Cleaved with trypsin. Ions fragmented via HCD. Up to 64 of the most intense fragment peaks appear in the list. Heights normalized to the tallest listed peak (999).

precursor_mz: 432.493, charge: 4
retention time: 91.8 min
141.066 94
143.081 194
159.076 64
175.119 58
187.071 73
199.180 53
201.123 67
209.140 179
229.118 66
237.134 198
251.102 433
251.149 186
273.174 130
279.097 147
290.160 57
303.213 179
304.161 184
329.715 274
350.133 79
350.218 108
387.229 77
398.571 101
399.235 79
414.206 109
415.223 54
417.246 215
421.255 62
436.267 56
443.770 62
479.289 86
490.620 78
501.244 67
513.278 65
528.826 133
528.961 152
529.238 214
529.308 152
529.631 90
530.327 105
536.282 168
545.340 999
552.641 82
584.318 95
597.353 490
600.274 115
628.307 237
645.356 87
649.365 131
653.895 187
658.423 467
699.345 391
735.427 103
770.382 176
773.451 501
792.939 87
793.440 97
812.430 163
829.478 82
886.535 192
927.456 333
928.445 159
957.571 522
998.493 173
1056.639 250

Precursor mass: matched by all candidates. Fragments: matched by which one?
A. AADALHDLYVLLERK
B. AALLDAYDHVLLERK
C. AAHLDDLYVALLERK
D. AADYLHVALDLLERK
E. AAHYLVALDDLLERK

Option D: AADYLHVALDLLERK.

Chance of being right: 99%
Fragment annotation: b2 143.081, int AD-CO 159.076, int AD 187.071, int LD-CO 201.123, int HV-CO 209.140, int LD 229.118, int HV 237.134, int DY-CO 251.102, int LH 251.149, y4²⁺ 273.174, int DY 279.097, y2 303.213, y5²⁺ 329.715, int ADY 350.133, int LHV 350.218, y6²⁺ 387.229, y10³⁺ 398.571, int LER 399.235, int LHVA 421.255, y11³⁺ 436.267, y7²⁺ 443.770, y8²⁺ 479.289, y12³⁺ 490.620, int YLHV 513.278, y9²⁺ 528.826, y13³⁺ 528.961, int DYLH 529.238, y4 545.340, y14³⁺ 552.641, y10²⁺ 597.353, y11²⁺ 653.895, y5 658.423, y12²⁺ 735.427, b7 770.382, y6 773.451, y13²⁺ 792.939, y13²⁺ M+1 793.440, y7 886.535, y8 957.571, y9 1056.639